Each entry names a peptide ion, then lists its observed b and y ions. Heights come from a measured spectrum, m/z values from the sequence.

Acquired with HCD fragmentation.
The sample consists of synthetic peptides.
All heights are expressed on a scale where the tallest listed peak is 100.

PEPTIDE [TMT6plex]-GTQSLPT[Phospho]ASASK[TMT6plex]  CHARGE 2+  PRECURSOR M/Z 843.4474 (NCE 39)
287.192:19.0 = b1
376.276:44.0 = y1
388.239:22.0 = b2
463.308:29.0 = y2
516.298:45.0 = b3
534.345:18.0 = y3
603.330:100.0 = b4
621.377:26.0 = y4
692.414:27.0 = y5
716.414:73.0 = b5

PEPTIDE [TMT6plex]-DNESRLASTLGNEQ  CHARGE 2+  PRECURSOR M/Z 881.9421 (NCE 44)
147.076:57.1 = y1
276.119:5.1 = y2
345.197:100.0 = b1
459.240:60.2 = b2
508.272:7.1 = b7++
551.788:5.1 = b8++
588.283:95.9 = b3
602.312:9.2 = b9++
658.854:4.1 = b10++
675.315:37.7 = b4
687.365:6.1 = b11++
744.386:9.2 = b12++
831.416:13.3 = b5
944.500:4.1 = b6
1102.569:3.1 = b8
1175.601:8.2 = y11
1418.687:3.1 = y13

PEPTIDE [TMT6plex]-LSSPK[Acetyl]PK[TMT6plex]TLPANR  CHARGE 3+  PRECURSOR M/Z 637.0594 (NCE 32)
175.119:80.0 = y1
289.162:6.0 = y2
343.254:62.0 = b1
360.199:6.0 = y3
392.742:7.0 = b5++
430.286:27.0 = b2
457.252:52.0 = y4
517.318:45.0 = b3
563.351:77.0 = y8++
570.336:7.0 = y5
614.371:5.0 = b4
619.897:34.0 = b7++
648.404:13.0 = y9++
670.421:45.0 = b8++
696.930:45.0 = y10++
726.963:61.0 = b9++
740.446:20.0 = y11++
783.962:53.0 = y12++
784.477:100.0 = b5
811.008:5.0 = b11++
868.030:31.0 = b12++
1125.694:21.0 = y8

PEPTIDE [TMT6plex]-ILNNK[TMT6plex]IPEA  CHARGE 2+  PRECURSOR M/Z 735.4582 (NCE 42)
219.098:3.0 = y2
316.150:26.0 = y3
343.254:79.0 = b1
429.234:2.0 = y4
456.338:30.0 = b2
521.345:100.0 = b5++
570.381:17.0 = b3
577.887:29.0 = b6++
684.424:19.0 = b4
690.934:5.0 = b8++
786.492:3.0 = y5
900.535:2.0 = y6
1014.578:2.0 = y7
1041.682:4.0 = b5
1127.662:3.0 = y8
1154.766:1.0 = b6

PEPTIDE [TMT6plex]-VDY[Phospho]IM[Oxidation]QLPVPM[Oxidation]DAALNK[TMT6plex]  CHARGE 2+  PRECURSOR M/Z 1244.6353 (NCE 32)
329.239:24.0 = b1
376.276:32.0 = y1
444.266:53.0 = b2
490.319:36.0 = y2
552.800:2.0 = y8++
603.403:24.0 = y3
674.440:19.0 = y4
687.295:25.0 = b3
745.477:60.0 = y5
800.379:40.0 = b4
860.504:12.0 = y6
947.415:17.0 = b5
1007.539:2.0 = y7
1075.473:39.0 = b6
1104.592:90.0 = y8
1188.557:100.0 = b7
1203.661:26.0 = y9
1285.610:4.0 = b8
1300.713:71.0 = y10
1384.678:46.0 = b9
1413.797:9.0 = y11
1541.856:3.0 = y12
1688.891:3.0 = y13
1743.794:2.0 = b12

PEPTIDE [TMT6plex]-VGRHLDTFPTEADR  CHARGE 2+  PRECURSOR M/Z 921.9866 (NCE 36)
175.119:100.0 = y1
329.239:9.1 = b1
361.183:27.3 = y3
386.260:6.1 = b2
542.361:15.1 = b3
578.327:6.1 = b8++
626.854:6.1 = b9++
679.420:6.1 = b4
688.326:15.1 = y6
729.360:6.1 = y12++
741.899:15.1 = b11++
792.504:9.1 = b5
834.931:24.2 = b13++
907.531:100.0 = b6
936.442:100.0 = y8
1051.469:12.1 = y9
1155.647:9.1 = b8
1164.553:9.1 = y10
1301.612:33.3 = y11
1482.790:9.1 = b11
1668.854:27.3 = b13

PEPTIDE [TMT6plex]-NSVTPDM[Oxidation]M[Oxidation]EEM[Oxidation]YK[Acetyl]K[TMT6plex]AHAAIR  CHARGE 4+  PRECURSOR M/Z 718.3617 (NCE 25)
175.119:9.0 = y1
359.240:6.0 = y3
430.277:10.0 = y4
492.617:3.0 = y10+++
498.319:9.0 = y7++
530.314:23.0 = b3
567.336:4.0 = y5
583.372:7.0 = y8++
627.657:6.0 = y13+++
631.361:100.0 = b4
638.373:4.0 = y6
664.904:13.0 = y9++
676.669:23.0 = y14+++
738.421:14.0 = y10++
747.362:57.0 = y16+++
781.044:5.0 = y17+++
802.943:16.0 = y11++
838.069:6.0 = b17+++
843.441:22.0 = b6
867.464:21.0 = y12++
940.982:9.0 = y13++
1120.539:6.0 = y16++